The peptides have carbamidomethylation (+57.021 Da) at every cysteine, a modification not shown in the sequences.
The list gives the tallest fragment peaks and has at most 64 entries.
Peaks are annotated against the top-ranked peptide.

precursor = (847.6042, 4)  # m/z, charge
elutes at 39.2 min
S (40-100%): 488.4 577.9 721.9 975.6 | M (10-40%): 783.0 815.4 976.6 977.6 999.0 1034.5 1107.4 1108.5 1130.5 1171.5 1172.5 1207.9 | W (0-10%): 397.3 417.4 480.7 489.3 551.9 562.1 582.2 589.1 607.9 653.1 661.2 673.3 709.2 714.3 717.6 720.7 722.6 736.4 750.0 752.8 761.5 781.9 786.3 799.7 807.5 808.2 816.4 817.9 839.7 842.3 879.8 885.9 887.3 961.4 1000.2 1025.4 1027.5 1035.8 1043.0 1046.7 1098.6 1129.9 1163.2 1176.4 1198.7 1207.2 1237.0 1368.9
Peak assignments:
y4	417.4
y5	488.4
y7	736.4
y8	807.5
y10	975.6
y11	1046.7
b7	786.3
b11	1176.4
b14^2	761.5
b19^2	999.0
b22^2	1171.5
b23^2	1207.2
y13^2 or b12^2	653.1
y5 13C	489.3
y10 13C	976.6
Hits:
- AEKPMDNSESSEESSDSADSEEAPAAM(ox)TAAQAK [0.90]
Modifications: oxidation on M27; Formula: C132H211N37O63S2; Theoretical neutral mass: 3386.3886 Da; Precursor error: -0.3 ppm; Bond coverage: 10 of 32; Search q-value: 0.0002; Neutral mass: 3386.388 Da

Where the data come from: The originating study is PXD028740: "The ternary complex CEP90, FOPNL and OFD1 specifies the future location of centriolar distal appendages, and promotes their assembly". The sample under study is from Homo sapiens. Conditions of this sample: strain: HEK293 Flp-In T-REx; material: centrosome-nucleus complexes; extract: streptavidin pull-down (BioID). Proteins were proteolysed with trypsin. The measurements used Orbitrap Fusion as the mass spectrometer and CID for fragmentation. Fragment tolerance: 0.5 m/z.